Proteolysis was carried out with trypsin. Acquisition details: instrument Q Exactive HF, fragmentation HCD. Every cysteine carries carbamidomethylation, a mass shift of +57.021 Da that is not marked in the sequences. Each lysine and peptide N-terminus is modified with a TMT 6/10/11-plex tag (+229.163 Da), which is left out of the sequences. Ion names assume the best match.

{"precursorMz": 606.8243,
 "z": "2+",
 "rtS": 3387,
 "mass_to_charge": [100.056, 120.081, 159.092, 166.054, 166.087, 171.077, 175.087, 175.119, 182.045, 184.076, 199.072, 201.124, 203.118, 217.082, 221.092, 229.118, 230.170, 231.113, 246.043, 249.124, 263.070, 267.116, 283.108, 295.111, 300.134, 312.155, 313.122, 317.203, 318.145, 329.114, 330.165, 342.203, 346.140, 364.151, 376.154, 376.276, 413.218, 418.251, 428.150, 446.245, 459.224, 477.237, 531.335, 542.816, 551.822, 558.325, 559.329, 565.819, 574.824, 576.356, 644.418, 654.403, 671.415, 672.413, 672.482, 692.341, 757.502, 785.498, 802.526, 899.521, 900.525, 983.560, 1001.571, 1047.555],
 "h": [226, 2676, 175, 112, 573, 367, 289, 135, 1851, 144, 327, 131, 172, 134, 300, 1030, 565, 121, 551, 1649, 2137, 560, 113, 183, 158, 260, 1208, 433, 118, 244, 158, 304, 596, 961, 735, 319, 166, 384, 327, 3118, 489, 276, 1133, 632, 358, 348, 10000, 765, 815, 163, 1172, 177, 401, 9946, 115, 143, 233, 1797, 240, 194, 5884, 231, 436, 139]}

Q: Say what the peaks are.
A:
* 166.087 = y1 +F
* 313.122 = y2 +M[Oxidation]
* 428.150 = y3 +D
* 317.203 = b1 +S
* 446.245 = b2 +E
* 559.329 = b3 +L
* 672.413 = b4 +I
* 785.498 = b5 +L
* 900.525 = b6 +D
* 1047.555 = b7 +M[Oxidation]
* 249.124 = y2-CH4SO
* 295.111 = y2-H2O
* 364.151 = y3-CH4SO
* 477.237 = y4-CH4SO
* 654.403 = b4-H2O
* 983.560 = b7-CH4SO
* 418.251 = a2
* 531.335 = a3
* 644.418 = a4
* 757.502 = a5
* 574.824 = precursor-CH4SO++
* 201.124 = internal-LD-CO
* 229.118 = internal-LD
* 263.070 = internal-DM[Oxidation]
* 342.203 = internal-ILD
* 376.154 = internal-LDM[Oxidation]
* 120.081 = F immonium
* 230.170 = tag ion

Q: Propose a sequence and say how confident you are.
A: SELILDM[Oxidation]F
Confidence in the match: secure, 99%
Close rivals: nothing close

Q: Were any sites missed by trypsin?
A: It has none.

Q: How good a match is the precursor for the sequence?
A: Theoretical m/z = 606.8228, thus error = +2.5 ppm.